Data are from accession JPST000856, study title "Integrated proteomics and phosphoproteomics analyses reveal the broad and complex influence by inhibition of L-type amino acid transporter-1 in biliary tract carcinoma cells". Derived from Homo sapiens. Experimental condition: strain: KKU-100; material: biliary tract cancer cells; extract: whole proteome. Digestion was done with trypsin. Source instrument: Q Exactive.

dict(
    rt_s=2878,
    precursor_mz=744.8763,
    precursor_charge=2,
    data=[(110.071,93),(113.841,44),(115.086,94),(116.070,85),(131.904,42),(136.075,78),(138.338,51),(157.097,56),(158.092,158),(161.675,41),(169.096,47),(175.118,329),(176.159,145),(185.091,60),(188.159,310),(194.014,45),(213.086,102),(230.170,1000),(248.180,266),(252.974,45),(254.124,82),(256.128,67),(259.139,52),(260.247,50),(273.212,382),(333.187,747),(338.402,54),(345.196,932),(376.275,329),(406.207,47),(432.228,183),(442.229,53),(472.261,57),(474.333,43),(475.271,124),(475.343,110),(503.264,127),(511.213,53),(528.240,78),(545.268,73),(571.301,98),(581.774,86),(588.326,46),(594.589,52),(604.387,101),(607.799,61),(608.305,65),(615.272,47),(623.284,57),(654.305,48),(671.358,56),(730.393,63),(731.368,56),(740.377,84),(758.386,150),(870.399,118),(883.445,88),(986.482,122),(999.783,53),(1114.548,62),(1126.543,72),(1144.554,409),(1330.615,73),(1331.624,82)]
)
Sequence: [+229.1629]-N[+0.9840]SAPASVSPDGTR
Certainty: 99%
Mods: a TMT 6/10/11-plex tag on the N-terminus and deamidation on N1 | Formula: C58[13C]4H102N17[15N]O24 | Precursor error: -2.6 ppm | Intensity explained: 59% | From protein: Dedicator of cytokinesis protein 4 (DOCK4, Q8N1I0) | Residues: 1613-1625 | Precursor neutral mass: 1487.738 Da | Stretches of unproven order: P4-A5, V7-S8, P9-D10, G11-T12
Ions assigned: int. SP-28 = 157.10, y1-17 = 158.09, int. AP = 169.10, y1 = 175.12, int. SP = 185.09, int. PD = 213.09, intact tag = 230.17, int. SAP = 256.13, y2-17 = 259.14, y3 = 333.19, b1 = 345.20, b2 = 432.23, int. PASVS = 442.23, a3 = 475.27, b3 = 503.26, y5-17 = 528.24, y5 = 545.27, y6-17 = 615.27, b5 = 671.36, a6 = 730.39, y7 = 731.37, b6-18 = 740.38, b6 = 758.39, y10 = 986.48, y12-18 = 1126.54, y12 = 1144.55